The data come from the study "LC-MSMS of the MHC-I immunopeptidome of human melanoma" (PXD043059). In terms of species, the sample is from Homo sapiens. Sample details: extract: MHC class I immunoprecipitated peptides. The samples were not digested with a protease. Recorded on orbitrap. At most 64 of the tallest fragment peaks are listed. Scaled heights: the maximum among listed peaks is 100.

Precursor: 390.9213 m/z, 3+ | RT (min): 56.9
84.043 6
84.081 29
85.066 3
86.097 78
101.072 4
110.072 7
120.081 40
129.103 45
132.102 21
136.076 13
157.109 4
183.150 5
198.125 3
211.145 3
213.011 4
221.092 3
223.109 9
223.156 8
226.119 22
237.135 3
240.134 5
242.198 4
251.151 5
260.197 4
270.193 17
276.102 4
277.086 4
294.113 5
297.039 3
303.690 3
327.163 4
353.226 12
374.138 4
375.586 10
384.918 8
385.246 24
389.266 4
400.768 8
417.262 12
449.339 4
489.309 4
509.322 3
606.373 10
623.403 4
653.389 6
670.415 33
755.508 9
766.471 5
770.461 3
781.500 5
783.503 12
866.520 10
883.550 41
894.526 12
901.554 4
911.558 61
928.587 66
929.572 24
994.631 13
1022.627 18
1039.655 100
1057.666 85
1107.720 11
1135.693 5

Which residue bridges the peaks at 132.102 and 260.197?
Spacing 128.095 -> lysine (K), residue mass 128.095.

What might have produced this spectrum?
1. RLFPRLQKL (prob. 99%)

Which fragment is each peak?
132.102 y1
260.197 y2
270.193 b2
417.262 b3
670.415 b5
783.503 b6
911.558 b7
1039.655 b8
653.389 b5-17
766.471 b6-17
894.526 b7-17
1022.627 b8-17
242.198 a2
389.266 a3
755.508 a6
384.918 p-18^3
385.246 p-17^3
623.403 int(PRLQK)
84.043 imm(Q-17)
84.081 imm(K-17)
86.097 imm(L/I)
101.072 imm(Q)
120.081 imm(F)